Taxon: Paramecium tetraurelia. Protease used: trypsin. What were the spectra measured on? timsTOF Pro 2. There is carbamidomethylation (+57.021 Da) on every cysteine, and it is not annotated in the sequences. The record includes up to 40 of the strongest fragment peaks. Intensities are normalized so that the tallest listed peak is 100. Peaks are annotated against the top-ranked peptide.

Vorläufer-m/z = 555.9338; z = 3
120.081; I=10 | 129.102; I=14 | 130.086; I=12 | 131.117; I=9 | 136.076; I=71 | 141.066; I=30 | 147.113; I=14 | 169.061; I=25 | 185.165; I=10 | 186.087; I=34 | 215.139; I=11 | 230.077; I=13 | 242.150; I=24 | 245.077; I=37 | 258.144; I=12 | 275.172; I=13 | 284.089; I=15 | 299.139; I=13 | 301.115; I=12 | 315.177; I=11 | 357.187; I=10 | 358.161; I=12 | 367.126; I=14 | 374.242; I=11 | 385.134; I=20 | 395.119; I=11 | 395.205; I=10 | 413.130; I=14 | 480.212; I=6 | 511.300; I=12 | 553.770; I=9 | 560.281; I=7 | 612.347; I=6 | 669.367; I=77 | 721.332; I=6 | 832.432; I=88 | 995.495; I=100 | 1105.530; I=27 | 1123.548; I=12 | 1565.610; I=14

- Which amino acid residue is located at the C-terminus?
  Residue: lysine (K).

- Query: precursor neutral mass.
  The value is 1664.780 Da, the product of (m/z − 1.00728) and 3.

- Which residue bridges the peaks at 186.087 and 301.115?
  A residue mass of 115.027, that of aspartate (D), matches the observed gap of 115.028.

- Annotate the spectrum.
  y1 +K at 147.11 | y2 +Q at 275.17 | y3 +V at 374.24 | y4 +H at 511.30 | y5 +T at 612.35 | y6 +G at 669.37 | y7 +Y at 832.43 | y8 +Y at 995.50 | y9 +Q at 1123.55 | b2 +AN at 186.09 | b3 +D at 301.12 | y1-H2O at 129.10 | y1-NH3 at 130.09 | y2-NH3 at 258.14 | y9-NH3(2+) at 553.77 | b2-NH3 at 169.06 | b3-NH3 at 284.09 | b4-NH3 at 413.13 | internal ND at 230.08 | internal LQ at 242.15 | internal DE at 245.08 | internal DEL at 358.16 | internal GTHV at 395.21 | imm. Y at 136.08

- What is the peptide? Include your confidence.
  ANDELQYYGTHVQK
Estimated confidence: very strong, 99%
Runners-up: n/a

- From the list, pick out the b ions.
  b2 and b3.

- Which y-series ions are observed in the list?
  y1, y2, y3, y4, y5, y6, y7, y8 and y9.